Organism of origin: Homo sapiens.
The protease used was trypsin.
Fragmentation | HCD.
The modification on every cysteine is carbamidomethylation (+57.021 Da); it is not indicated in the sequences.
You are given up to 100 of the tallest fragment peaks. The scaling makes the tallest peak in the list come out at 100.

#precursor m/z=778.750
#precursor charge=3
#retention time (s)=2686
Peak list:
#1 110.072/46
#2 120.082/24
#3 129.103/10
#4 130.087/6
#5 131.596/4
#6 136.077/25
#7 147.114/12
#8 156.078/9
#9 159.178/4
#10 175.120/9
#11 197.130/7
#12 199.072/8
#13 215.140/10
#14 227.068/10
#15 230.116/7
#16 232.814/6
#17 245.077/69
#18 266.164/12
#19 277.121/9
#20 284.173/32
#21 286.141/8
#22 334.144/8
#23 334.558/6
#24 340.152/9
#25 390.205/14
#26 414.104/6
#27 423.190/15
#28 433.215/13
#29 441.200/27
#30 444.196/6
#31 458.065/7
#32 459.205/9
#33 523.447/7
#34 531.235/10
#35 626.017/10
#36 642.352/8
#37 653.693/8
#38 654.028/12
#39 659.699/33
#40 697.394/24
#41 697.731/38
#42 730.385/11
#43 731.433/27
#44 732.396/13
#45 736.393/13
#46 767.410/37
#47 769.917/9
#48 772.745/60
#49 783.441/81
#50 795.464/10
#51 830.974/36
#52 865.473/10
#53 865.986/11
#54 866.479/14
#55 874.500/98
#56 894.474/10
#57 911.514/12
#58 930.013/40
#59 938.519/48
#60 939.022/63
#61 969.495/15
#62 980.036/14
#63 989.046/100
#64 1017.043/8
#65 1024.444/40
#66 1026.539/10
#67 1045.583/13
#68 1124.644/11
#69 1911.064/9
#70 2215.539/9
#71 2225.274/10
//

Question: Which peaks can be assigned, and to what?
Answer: 147.114 (y1+), 284.173 (y2+), 731.433 (y13++), 795.464 (y14++), 830.974 (y15++), 874.500 (y16++), 938.519 (y17++), 989.046 (y18++), 659.699 (y18+++), 1045.583 (y19++), 697.394 (y19+++), 245.077 (b2+), 459.205 (b4+), 732.396 (b13++), 969.495 (b18++), 129.103 (y1-H2O+), 130.087 (y1-NH3+), 266.164 (y2-H2O+), 865.473 (y16-H2O++), 865.986 (y16-NH3++), 930.013 (y17-NH3++), 980.036 (y18-H2O++), 227.068 (b2-H2O+), 340.152 (b3-H2O+), 441.200 (b4-H2O+), 1017.043 (b19-H2O++), 772.745 (precursor-H2O+++), 197.130 (internal-IT-H2O), 215.140 (internal-IT), 230.116 (internal-TQ), 110.072 (imm. H), 120.082 (imm. F), 697.731 (y19+++ iso1), 939.022 (y17++ iso1)

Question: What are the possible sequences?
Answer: EDITQSAQHALRLAAFGQLHK (99%)